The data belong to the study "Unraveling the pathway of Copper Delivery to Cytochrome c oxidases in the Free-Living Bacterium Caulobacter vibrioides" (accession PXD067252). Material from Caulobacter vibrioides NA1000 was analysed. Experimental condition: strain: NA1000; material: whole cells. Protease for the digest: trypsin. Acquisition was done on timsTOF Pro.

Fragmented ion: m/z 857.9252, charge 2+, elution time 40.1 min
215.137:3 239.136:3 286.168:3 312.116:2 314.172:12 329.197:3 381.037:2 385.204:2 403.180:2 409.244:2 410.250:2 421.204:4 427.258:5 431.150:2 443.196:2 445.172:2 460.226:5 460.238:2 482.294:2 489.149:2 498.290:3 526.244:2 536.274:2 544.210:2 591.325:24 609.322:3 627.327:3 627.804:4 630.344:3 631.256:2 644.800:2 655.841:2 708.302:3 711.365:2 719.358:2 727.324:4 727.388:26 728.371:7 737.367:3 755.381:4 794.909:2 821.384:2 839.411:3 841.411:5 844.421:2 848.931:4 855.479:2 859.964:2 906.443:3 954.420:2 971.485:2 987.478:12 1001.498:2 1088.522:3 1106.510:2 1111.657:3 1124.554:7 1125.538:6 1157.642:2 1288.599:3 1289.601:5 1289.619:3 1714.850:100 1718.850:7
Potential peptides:
1) EIAIAETEMPGLMAT(-h2o)R: fairly high
Modified residues: dehydration on T15
Elemental formula: C73H123N19O24S2
Monoisotopic mass: 1713.8430 Da
Mass error: -4.2 ppm
Matched intensity: 60%
Bonds covered: 9 of 15
Residues the ladder does not order: E1-A3, E8-M9, G11-L12, A14-R16
What each peak is: 1714.85 -> precursor | 727.39 -> y7 | 987.48 -> y9 | 314.17 -> b3 | 728.37 -> b7 | 841.41 -> y8-NH3 | 427.26 -> b4 | 1289.60 -> y12 13C | 421.20 -> y8-NH3^2+ | 848.93 -> precursor-H2O^2+ | 215.14 -> a2 | 498.29 -> b5 | 1288.60 -> y12 | 839.41 -> b8-H2O | 1088.52 -> y10 | 329.20 -> y3 | 630.34 -> y6 | 609.32 -> b6-H2O | 627.33 -> b6 | 460.24 -> y4 | 644.80 -> y12^2+ | 409.24 -> b4-H2O